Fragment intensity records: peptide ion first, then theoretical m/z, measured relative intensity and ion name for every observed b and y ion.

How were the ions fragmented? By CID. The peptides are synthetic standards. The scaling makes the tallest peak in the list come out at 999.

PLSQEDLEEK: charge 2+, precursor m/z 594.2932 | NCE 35
* m/z=211.144, I=123 = b(2)
* m/z=276.155, I=90 = y(2)
* m/z=298.176, I=46 = b(3)
* m/z=405.198, I=25 = y(3)
* m/z=426.235, I=27 = b(4)
* m/z=445.709, I=2 = y(7) 2+
* m/z=489.225, I=10 = y(8) 2+
* m/z=518.282, I=160 = y(4)
* m/z=545.767, I=18 = y(9) 2+
* m/z=555.277, I=47 = b(5)
* m/z=633.309, I=85 = y(5)
* m/z=670.304, I=137 = b(6)
* m/z=762.352, I=124 = y(6)
* m/z=783.388, I=18 = b(7)
* m/z=890.410, I=73 = y(7)
* m/z=912.431, I=135 = b(8)
* m/z=977.442, I=999 = y(8)
* m/z=1041.474, I=61 = b(9)
* m/z=1090.526, I=107 = y(9)

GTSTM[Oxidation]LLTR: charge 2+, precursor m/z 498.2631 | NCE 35
* m/z=159.076, I=60 = b(2)
* m/z=175.119, I=186 = y(1)
* m/z=246.108, I=8 = b(3)
* m/z=276.167, I=909 = y(2)
* m/z=325.189, I=25 = y(5) 2+
* m/z=347.156, I=29 = b(4)
* m/z=375.713, I=109 = y(6) 2+
* m/z=389.251, I=348 = y(3)
* m/z=419.229, I=999 = y(7) 2+
* m/z=469.752, I=33 = y(8) 2+
* m/z=502.335, I=51 = y(4)
* m/z=607.276, I=138 = b(6)
* m/z=649.370, I=268 = y(5)
* m/z=720.360, I=554 = b(7)
* m/z=750.418, I=215 = y(6)
* m/z=821.407, I=180 = b(8)
* m/z=837.450, I=501 = y(7)

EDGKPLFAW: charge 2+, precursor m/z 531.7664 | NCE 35
* m/z=205.097, I=791 = y(1)
* m/z=245.077, I=47 = b(2)
* m/z=276.134, I=751 = y(2)
* m/z=302.098, I=13 = b(3)
* m/z=381.221, I=13 = y(6) 2+
* m/z=394.203, I=230 = b(7) 2+
* m/z=409.732, I=60 = y(7) 2+
* m/z=423.203, I=396 = y(3)
* m/z=429.721, I=71 = b(8) 2+
* m/z=430.193, I=73 = b(4)
* m/z=467.245, I=59 = y(8) 2+
* m/z=527.246, I=5 = b(5)
* m/z=536.287, I=7 = y(4)
* m/z=633.340, I=999 = y(5)
* m/z=640.330, I=49 = b(6)
* m/z=761.434, I=32 = y(6)
* m/z=787.398, I=188 = b(7)
* m/z=818.456, I=169 = y(7)
* m/z=858.436, I=579 = b(8)
* m/z=933.483, I=7 = y(8)

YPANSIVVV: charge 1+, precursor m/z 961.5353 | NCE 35
* m/z=316.223, I=1 = y(3)
* m/z=332.160, I=19 = b(3)
* m/z=429.307, I=50 = y(4)
* m/z=446.203, I=110 = b(4)
* m/z=516.339, I=34 = y(5)
* m/z=533.235, I=83 = b(5)
* m/z=630.382, I=19 = y(6)
* m/z=646.320, I=440 = b(6)
* m/z=701.419, I=27 = y(7)
* m/z=745.388, I=814 = b(7)
* m/z=798.472, I=59 = y(8)
* m/z=844.456, I=999 = b(8)

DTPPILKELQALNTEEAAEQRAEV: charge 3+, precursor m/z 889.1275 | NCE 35
* m/z=314.135, I=1 = b(3)
* m/z=318.166, I=16 = y(3)
* m/z=366.188, I=1 = y(6) 2+
* m/z=383.229, I=1 = b(7) 2+
* m/z=411.187, I=1 = b(4)
* m/z=437.225, I=1 = y(8) 2+
* m/z=474.267, I=88 = y(4)
* m/z=501.746, I=2 = y(9) 2+
* m/z=504.292, I=4 = b(9) 2+
* m/z=524.271, I=12 = b(5)
* m/z=568.322, I=11 = b(10) 2+
* m/z=602.326, I=113 = y(5)
* m/z=603.840, I=69 = b(11) 2+
* m/z=616.791, I=14 = y(11) 2+
* m/z=637.356, I=28 = b(6)
* m/z=660.382, I=49 = b(12) 2+
* m/z=673.813, I=8 = y(12) 2+
* m/z=717.404, I=34 = b(13) 2+
* m/z=730.355, I=9 = y(13) 2+
* m/z=731.368, I=159 = y(6)
* m/z=765.451, I=16 = b(7)
* m/z=765.873, I=16 = y(14) 2+
* m/z=767.927, I=127 = b(14) 2+
* m/z=802.405, I=135 = y(7)
* m/z=832.449, I=145 = b(15) 2+
* m/z=873.442, I=59 = y(8)
* m/z=894.493, I=8 = b(8)
* m/z=896.970, I=81 = b(16) 2+
* m/z=932.489, I=269 = b(17) 2+
* m/z=950.966, I=19 = y(17) 2+
* m/z=968.007, I=358 = b(18) 2+
* m/z=1002.485, I=67 = y(9)
* m/z=1007.577, I=30 = b(9)
* m/z=1032.528, I=306 = b(19) 2+
* m/z=1071.556, I=10 = y(19) 2+
* m/z=1096.558, I=296 = b(20) 2+
* m/z=1131.528, I=31 = y(10)
* m/z=1135.636, I=44 = b(10)
* m/z=1174.608, I=541 = b(21) 2+
* m/z=1206.673, I=32 = b(11)
* m/z=1210.127, I=999 = b(22) 2+
* m/z=1225.150, I=19 = y(22) 2+
* m/z=1232.575, I=23 = y(11)
* m/z=1274.648, I=157 = b(23) 2+
* m/z=1275.674, I=59 = y(23) 2+
* m/z=1319.757, I=56 = b(12)
* m/z=1346.618, I=33 = y(12)
* m/z=1433.800, I=15 = b(13)
* m/z=1459.702, I=4 = y(13)
* m/z=1530.740, I=3 = y(14)
* m/z=1534.848, I=6 = b(14)
* m/z=1658.798, I=1 = y(15)
* m/z=1663.890, I=3 = b(15)
* m/z=1792.933, I=1 = b(16)
* m/z=1863.970, I=1 = b(17)
* m/z=1935.007, I=1 = b(18)

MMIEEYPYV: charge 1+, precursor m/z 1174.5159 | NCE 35
* m/z=376.172, I=17 = b(3)
* m/z=378.202, I=68 = y(3)
* m/z=505.215, I=31 = b(4)
* m/z=541.266, I=185 = y(4)
* m/z=634.258, I=62 = b(5)
* m/z=670.308, I=22 = y(5)
* m/z=797.321, I=999 = b(6)
* m/z=799.351, I=29 = y(6)
* m/z=894.374, I=80 = b(7)
* m/z=912.435, I=31 = y(7)
* m/z=1043.475, I=11 = y(8)
* m/z=1057.437, I=213 = b(8)

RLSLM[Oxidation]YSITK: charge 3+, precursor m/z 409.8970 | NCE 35
* m/z=124.584, I=1 = y(2) 2+
* m/z=147.113, I=47 = y(1)
* m/z=179.116, I=4 = b(3) 2+
* m/z=181.126, I=5 = y(3) 2+
* m/z=224.642, I=17 = y(4) 2+
* m/z=248.160, I=44 = y(2)
* m/z=270.192, I=49 = b(2)
* m/z=306.174, I=117 = y(5) 2+
* m/z=309.176, I=999 = b(5) 2+
* m/z=357.224, I=94 = b(3)
* m/z=361.245, I=107 = y(3)
* m/z=379.691, I=381 = y(6) 2+
* m/z=390.707, I=61 = b(6) 2+
* m/z=434.223, I=116 = b(7) 2+
* m/z=436.233, I=48 = y(7) 2+
* m/z=448.277, I=136 = y(4)
* m/z=470.309, I=489 = b(4)
* m/z=479.749, I=14 = y(8) 2+
* m/z=536.291, I=30 = y(9) 2+
* m/z=541.289, I=95 = b(9) 2+
* m/z=611.340, I=709 = y(5)
* m/z=617.344, I=139 = b(5)
* m/z=758.375, I=59 = y(6)
* m/z=780.407, I=12 = b(6)
* m/z=867.439, I=3 = b(7)
* m/z=871.459, I=1 = y(7)
* m/z=980.523, I=2 = b(8)

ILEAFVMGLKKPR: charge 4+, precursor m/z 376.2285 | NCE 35
* m/z=134.094, I=1 = y(3) 3+
* m/z=136.589, I=5 = y(2) 2+
* m/z=175.119, I=17 = y(1)
* m/z=200.637, I=32 = y(3) 2+
* m/z=214.487, I=3 = y(5) 3+
* m/z=227.175, I=149 = b(2)
* m/z=233.494, I=21 = y(6) 3+
* m/z=264.684, I=11 = y(4) 2+
* m/z=272.172, I=31 = y(2)
* m/z=277.174, I=194 = y(7) 3+
* m/z=310.197, I=229 = y(8) 3+
* m/z=321.227, I=27 = y(5) 2+
* m/z=349.737, I=515 = y(6) 2+
* m/z=356.218, I=39 = b(3)
* m/z=359.220, I=146 = y(9) 3+
* m/z=382.899, I=14 = y(10) 3+
* m/z=400.267, I=16 = y(3)
* m/z=410.914, I=8 = b(11) 3+
* m/z=425.913, I=183 = y(11) 3+
* m/z=427.255, I=248 = b(4)
* m/z=443.265, I=17 = b(12) 3+
* m/z=463.608, I=667 = y(12) 3+
* m/z=464.792, I=999 = y(8) 2+
* m/z=528.362, I=10 = y(4)
* m/z=538.326, I=105 = y(9) 2+
* m/z=574.324, I=571 = b(5)
* m/z=615.868, I=1 = b(11) 2+
* m/z=638.366, I=26 = y(11) 2+
* m/z=641.446, I=1 = y(5)
* m/z=664.394, I=1 = b(12) 2+
* m/z=673.392, I=100 = b(6)
* m/z=694.908, I=1 = y(12) 2+
* m/z=698.467, I=2 = y(6)
* m/z=804.432, I=1 = b(7)
* m/z=829.508, I=1 = y(7)
* m/z=861.454, I=1 = b(8)
* m/z=974.538, I=1 = b(9)

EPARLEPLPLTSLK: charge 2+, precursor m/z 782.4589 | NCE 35
* m/z=260.197, I=18 = y(2)
* m/z=298.140, I=1 = b(3)
* m/z=347.229, I=38 = y(3)
* m/z=386.252, I=4 = y(7) 2+
* m/z=397.214, I=2 = b(7) 2+
* m/z=434.779, I=1 = y(8) 2+
* m/z=448.277, I=54 = y(4)
* m/z=453.756, I=5 = b(8) 2+
* m/z=454.241, I=16 = b(4)
* m/z=499.300, I=2 = y(9) 2+
* m/z=502.282, I=20 = b(9) 2+
* m/z=555.842, I=2 = y(10) 2+
* m/z=558.824, I=12 = b(10) 2+
* m/z=561.361, I=7 = y(5)
* m/z=567.325, I=39 = b(5)
* m/z=609.348, I=21 = b(11) 2+
* m/z=633.893, I=14 = y(11) 2+
* m/z=652.864, I=13 = b(12) 2+
* m/z=658.413, I=182 = y(6)
* m/z=669.411, I=47 = y(12) 2+
* m/z=696.367, I=139 = b(6)
* m/z=709.406, I=44 = b(13) 2+
* m/z=717.938, I=999 = y(13) 2+
* m/z=771.497, I=7 = y(7)
* m/z=793.420, I=4 = b(7)
* m/z=868.550, I=172 = y(8)
* m/z=906.504, I=229 = b(8)
* m/z=997.593, I=22 = y(9)
* m/z=1003.557, I=8 = b(9)
* m/z=1110.677, I=41 = y(10)
* m/z=1116.641, I=81 = b(10)
* m/z=1217.689, I=45 = b(11)
* m/z=1266.778, I=3 = y(11)
* m/z=1304.721, I=48 = b(12)
* m/z=1337.815, I=1 = y(12)
* m/z=1417.805, I=70 = b(13)
* m/z=1434.868, I=5 = y(13)

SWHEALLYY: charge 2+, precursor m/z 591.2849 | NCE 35
* m/z=182.081, I=206 = y(1)
* m/z=274.119, I=6 = b(2)
* m/z=345.145, I=742 = y(2)
* m/z=411.178, I=41 = b(3)
* m/z=419.216, I=18 = b(7) 2+
* m/z=454.729, I=2 = y(7) 2+
* m/z=458.229, I=110 = y(3)
* m/z=500.748, I=878 = b(8) 2+
* m/z=540.220, I=13 = b(4)
* m/z=547.769, I=4 = y(8) 2+
* m/z=571.313, I=29 = y(4)
* m/z=611.257, I=51 = b(5)
* m/z=642.350, I=5 = y(5)
* m/z=724.341, I=264 = b(6)
* m/z=771.392, I=17 = y(6)
* m/z=837.425, I=999 = b(7)
* m/z=908.451, I=12 = y(7)
* m/z=1000.489, I=872 = b(8)
* m/z=1094.531, I=1 = y(8)